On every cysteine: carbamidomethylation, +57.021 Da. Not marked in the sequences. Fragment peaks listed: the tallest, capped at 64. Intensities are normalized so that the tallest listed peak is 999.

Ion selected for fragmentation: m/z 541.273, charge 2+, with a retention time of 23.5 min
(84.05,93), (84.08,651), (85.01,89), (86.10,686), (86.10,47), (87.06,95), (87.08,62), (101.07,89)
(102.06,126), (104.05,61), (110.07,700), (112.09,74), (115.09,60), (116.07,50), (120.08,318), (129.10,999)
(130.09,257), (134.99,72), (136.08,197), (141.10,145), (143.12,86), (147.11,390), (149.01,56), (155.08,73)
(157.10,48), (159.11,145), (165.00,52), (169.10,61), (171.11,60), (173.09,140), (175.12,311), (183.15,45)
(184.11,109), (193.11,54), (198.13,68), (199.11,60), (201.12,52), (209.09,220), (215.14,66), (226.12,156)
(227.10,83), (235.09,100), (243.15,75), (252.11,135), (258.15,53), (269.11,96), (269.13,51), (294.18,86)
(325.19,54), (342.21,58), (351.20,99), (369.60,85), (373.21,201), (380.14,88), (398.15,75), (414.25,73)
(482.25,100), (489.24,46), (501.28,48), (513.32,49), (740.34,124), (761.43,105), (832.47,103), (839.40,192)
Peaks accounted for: y1 at 147.11, y2 at 294.18, y3 at 351.20, y4 at 482.25, y6 at 740.34, y7 at 839.40, b2 at 243.15, b3 at 342.21, y1-H2O at 129.10, y1-NH3 at 130.09, b2-NH3 at 226.12, b3-NH3 at 325.19, a1 at 87.06, immonium E-H2O at 84.05, immonium K-NH3 at 84.08, immonium E at 102.06, immonium M at 104.05, immonium F at 120.08
Candidate: NKVEEMGFK (99%)
Calculated mass: 1080.5274 Da | Explained intensity: 42% | From protein: Putative lipopolysaccharide N-acetylglucosaminyltransferase (KsCSTR_35020, Q1Q6V4) | Organism: Kuenenia stuttgartiensis | Neutral mass: 1080.531 Da | Residues the ladder does not order: N1-K2

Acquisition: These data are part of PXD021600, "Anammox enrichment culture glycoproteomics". Organisms in this study: Candidatus Kuenenia stuttgartensis and Candidatus Brocadia sapporoensis. Recorded for this sample: material: enrichment culture biomass. The digestion used trypsin. Tandem mass spectra were obtained on Q Exactive by means of HCD fragmentation.